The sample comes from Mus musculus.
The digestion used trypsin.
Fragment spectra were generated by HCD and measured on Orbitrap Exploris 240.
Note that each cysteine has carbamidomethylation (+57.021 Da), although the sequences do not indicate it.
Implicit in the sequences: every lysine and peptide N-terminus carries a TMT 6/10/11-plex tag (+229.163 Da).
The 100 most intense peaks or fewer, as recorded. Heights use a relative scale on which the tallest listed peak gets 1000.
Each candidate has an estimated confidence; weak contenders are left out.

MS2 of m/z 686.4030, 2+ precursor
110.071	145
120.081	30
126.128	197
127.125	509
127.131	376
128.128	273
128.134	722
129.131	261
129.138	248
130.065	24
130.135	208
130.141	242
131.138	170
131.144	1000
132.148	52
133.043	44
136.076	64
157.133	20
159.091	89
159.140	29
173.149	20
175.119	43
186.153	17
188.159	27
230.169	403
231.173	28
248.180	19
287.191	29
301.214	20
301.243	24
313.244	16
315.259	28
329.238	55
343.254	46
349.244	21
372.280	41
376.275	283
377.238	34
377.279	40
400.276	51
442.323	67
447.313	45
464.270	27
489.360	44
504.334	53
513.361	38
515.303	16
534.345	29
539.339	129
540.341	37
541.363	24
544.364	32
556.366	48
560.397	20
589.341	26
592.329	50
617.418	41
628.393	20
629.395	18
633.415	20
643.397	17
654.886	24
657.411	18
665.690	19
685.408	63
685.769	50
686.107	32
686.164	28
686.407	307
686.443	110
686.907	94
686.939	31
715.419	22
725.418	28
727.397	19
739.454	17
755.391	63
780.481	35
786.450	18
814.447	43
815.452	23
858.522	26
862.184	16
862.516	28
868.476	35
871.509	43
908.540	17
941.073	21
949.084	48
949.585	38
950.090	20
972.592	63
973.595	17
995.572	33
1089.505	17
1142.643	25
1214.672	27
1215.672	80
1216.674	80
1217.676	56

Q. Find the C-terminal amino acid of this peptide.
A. K, lysine.

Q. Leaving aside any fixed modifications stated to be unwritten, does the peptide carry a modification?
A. No reportable modification.

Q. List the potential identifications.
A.
1. FSQYLQK (prob. 99%)

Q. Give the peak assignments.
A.
F immonium 120.08
reporter 126.13
reporter 127.13
reporter 127.13
reporter 128.13
reporter 128.13
reporter 129.13
reporter 129.14
reporter 130.14
reporter 130.14
reporter 131.14
reporter 131.14
reporter 13C 132.15
Y immonium 136.08
intact tag 230.17
intact tag 13C 231.17
a1 349.24
y1 376.28
b1 377.24
y1 13C 377.28
b2 464.27
y2 504.33
b3 592.33
y3 617.42
prec^2+ 686.41
prec^2+ 13C 686.91
a4 727.40
b4 755.39
y4 780.48
b5 868.48
y5 908.54
y6 995.57

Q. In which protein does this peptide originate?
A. Albumin (Alb, P07724), residues 51 to 57.

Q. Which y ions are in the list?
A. y1, y2, y3, y4, y5 and y6.

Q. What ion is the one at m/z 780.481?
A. The ion observed at m/z 780.481 is y4. It represents the last 4 residues (YLQK), charge 1+.

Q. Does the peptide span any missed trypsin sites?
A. Missed cleavages: none.